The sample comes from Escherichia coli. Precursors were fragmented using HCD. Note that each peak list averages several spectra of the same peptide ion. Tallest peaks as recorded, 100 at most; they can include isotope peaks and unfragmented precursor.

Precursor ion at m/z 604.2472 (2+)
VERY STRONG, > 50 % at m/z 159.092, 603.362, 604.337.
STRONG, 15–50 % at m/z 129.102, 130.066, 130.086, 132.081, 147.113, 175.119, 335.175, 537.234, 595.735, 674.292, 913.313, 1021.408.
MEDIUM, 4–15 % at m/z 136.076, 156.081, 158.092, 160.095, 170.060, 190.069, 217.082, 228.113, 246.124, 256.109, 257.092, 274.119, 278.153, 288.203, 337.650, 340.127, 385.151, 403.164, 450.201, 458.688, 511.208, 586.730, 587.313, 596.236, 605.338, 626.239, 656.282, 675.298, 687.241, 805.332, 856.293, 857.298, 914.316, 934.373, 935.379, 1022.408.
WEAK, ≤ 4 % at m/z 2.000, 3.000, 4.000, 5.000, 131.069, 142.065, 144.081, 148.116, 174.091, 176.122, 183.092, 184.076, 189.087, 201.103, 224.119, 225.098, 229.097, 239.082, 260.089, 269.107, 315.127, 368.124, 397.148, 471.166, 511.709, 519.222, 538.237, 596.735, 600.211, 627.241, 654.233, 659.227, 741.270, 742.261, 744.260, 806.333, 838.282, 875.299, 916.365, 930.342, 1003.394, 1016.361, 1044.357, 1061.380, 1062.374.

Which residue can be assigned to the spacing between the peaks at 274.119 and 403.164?
A residue mass of 129.043, that of glutamate (E), matches the observed gap of 129.045.

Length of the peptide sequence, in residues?
The peptide has 10 residues.

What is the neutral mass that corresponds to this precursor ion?
Multiplying (m/z − 1.00728) by 2 gives a neutral mass of 1206.480 Da.

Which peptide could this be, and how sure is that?
#1 WSEMHSDGMK	0.99

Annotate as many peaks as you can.
imm. W	159.09
y_1-H2O	129.10
y_1	147.11
y_1-NH3	130.09
y_9	1021.41
y_3	335.18
y_6	674.29
y_5	537.23
parent-NH3++	595.74
y_7	805.33
y_8	934.37
parent-NH3++ 13C	596.24
y_9 13C	1022.41
b_3-H2O	385.15
y_9++	511.21
b_3	403.16
imm. W 13C	160.10
y_4	450.20
b_2	274.12
b_2-H2O	256.11
a_2	246.12
int(HSD)	340.13
int(SE)	217.08
y_2	278.15
y_6-H2O	656.28
y_8-H2O++	458.69
y_6 13C	675.30
y_8 13C	935.38
y_6++	337.65
y_5 13C	538.24
y_8-H2O	916.37
int(MHSD)	471.17
y_9++ 13C	511.71
y_7 13C	806.33
y_9-H2O	1003.39
int(MH)	269.11
int(SDG)	260.09
int(HS)	225.10
int(HSDG)	397.15
parent-NH3++ 13C2	596.74
b_8	930.34
b_9	1061.38
y_5-H2O	519.22
int(SE-CO)	189.09
y_1 13C	148.12

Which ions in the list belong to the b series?
b2, b3, b8 and b9.